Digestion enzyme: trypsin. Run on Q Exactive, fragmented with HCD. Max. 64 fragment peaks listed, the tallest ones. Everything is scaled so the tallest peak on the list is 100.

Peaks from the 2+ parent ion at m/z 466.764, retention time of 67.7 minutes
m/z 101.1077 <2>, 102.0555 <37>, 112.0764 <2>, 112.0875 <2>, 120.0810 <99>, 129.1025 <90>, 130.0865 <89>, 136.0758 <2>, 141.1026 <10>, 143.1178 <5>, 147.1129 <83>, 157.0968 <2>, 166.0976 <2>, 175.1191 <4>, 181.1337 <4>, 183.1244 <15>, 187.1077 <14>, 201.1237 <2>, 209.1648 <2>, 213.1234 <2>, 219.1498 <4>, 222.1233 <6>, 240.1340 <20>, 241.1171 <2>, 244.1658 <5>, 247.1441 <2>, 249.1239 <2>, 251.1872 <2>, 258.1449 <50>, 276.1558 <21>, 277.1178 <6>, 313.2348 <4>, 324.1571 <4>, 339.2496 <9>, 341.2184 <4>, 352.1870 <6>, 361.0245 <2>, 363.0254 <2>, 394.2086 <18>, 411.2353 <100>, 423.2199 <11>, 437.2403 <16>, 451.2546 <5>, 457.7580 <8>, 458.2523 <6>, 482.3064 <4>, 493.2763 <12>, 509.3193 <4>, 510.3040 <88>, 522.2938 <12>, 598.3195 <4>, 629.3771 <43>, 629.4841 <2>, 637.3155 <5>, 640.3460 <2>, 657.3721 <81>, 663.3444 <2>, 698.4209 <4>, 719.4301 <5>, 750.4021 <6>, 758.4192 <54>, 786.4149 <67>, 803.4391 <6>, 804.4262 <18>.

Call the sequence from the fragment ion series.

With m/z 466.764 and charge 2+, the precursor has a neutral mass of 931.513 Da.

For the y series, read from the C-terminus and start from water plus a proton (19.018):
y1 147.1129: +128.0951 = K
y2 276.1558: +129.0429 = E
y3 423.2199: +147.0641 = F
y4 522.2938: +99.0739 = V
y5 637.3155: +115.0217 = D
y6 750.4021: +113.0866 = L/I
Mass difference, last y ion to MH+: 182.12 = R with the terminal +26.02

b series, read from the N-terminus, beginning at a proton (1.007):
b1 183.1244: +182.1171 = R with the terminal +26.02
b3 411.2353: +228.1109 = possibly D + L/I, or E + V, or M + P (order not shown)
b4 510.3040: +99.0687 = V
b5 657.3721: +147.0681 = F
b6 786.4149: +129.0428 = E
Difference between MH+ less water and the last b ion: 128.10 = K

The spectrum matches [+26.0157]-RLDVFEK, whose calculated mass is 931.513 Da. Caveat: nothing in these steps tells L from I.

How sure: probable
Peak identities: 101.11 (immonium K) | 102.06 (immonium E) | 112.09 (immonium R-NH3) | 120.08 (immonium F) | 129.10 (y1-H2O) | 130.09 (y1-NH3) | 147.11 (y1) | 183.12 (b1) | 247.14 (b4-NH3^2) | 249.12 (int. FE-CO) | 258.14 (y2-H2O) | 276.16 (y2) | 277.12 (int. FE) | 394.21 (b3-NH3) | 411.24 (b3) | 423.22 (y3) | 457.76 (precursor-H2O^2) | 458.25 (precursor-NH3^2) | 482.31 (a4) | 493.28 (b4-NH3) | 510.30 (b4) | 522.29 (y4) | 629.38 (a5) | 637.32 (y5) | 640.35 (b5-NH3) | 657.37 (b5) | 750.40 (y6) | 758.42 (a6) | 786.41 (b6)